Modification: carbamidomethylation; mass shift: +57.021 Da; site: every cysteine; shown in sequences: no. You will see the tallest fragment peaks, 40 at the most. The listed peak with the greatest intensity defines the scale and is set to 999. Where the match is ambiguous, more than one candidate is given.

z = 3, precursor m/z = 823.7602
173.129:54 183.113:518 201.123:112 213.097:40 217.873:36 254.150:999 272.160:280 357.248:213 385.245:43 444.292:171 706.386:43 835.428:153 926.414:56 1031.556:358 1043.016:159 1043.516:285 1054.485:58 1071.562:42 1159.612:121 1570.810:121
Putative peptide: VTAIPSENSPEGKQPVEFDAVVR
Match confidence: 0.90
PTMs: none; Theoretical neutral mass: 2468.2547 Da; Bonds covered: 9 of 22
Peak assignments: y4 = 444.29, y6 +FD = 706.39, y7 +E = 835.43, y9 +PV = 1031.56, y10 +Q = 1159.61, y14 = 1570.81, y19²⁺ = 1043.02, b2 +VT = 201.12, b3 +A = 272.16, b4 +I = 385.25, b2-H2O = 183.11, b3-H2O = 254.15, a2 = 173.13, a4 = 357.25, y19²⁺ M+1 = 1043.52

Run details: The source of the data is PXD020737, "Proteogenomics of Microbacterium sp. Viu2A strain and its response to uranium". The sample material stems from Microbacterium sp. Digestion of the proteins employed trypsin. The mass spectrometer used for acquisition was Q Exactive HF.